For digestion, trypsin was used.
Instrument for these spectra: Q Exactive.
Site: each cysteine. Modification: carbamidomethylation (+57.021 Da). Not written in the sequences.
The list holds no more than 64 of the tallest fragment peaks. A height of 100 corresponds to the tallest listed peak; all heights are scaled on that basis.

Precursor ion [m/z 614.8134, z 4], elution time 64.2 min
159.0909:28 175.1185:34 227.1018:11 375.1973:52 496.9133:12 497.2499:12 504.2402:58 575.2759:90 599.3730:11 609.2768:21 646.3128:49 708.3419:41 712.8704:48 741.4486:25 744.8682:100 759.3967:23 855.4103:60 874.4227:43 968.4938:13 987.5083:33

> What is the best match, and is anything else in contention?
WDVHAVFLPEM(ox)KLDLAAEAER [99%]

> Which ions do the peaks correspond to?
159.0909 -> immonium W; 175.1185 -> y(1); 227.1018 -> internal PE; 375.1973 -> y(3); 496.9133 -> y(13)(3+); 497.2499 -> y(13)(3+) M+1; 504.2402 -> y(4); 575.2759 -> y(5); 609.2768 -> b(5); 646.3128 -> y(6); 708.3419 -> b(6); 712.8704 -> y(13)-64(2+); 744.8682 -> y(13)(2+); 759.3967 -> y(7); 855.4103 -> b(7); 874.4227 -> y(8); 968.4938 -> b(8); 987.5083 -> y(9)

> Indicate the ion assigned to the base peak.
The peak at m/z 744.8682 comes from y(13)(2+), that is, the last 13 residues (PEMKLDLAAEAER), charge 2+.

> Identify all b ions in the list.
b5, b6, b7 and b8.

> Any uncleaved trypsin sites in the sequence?
The sequence shows 1: after K12.

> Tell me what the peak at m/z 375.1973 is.
That peak, m/z 375.1973, is y(3): the last 3 residues (AER), charge 1+.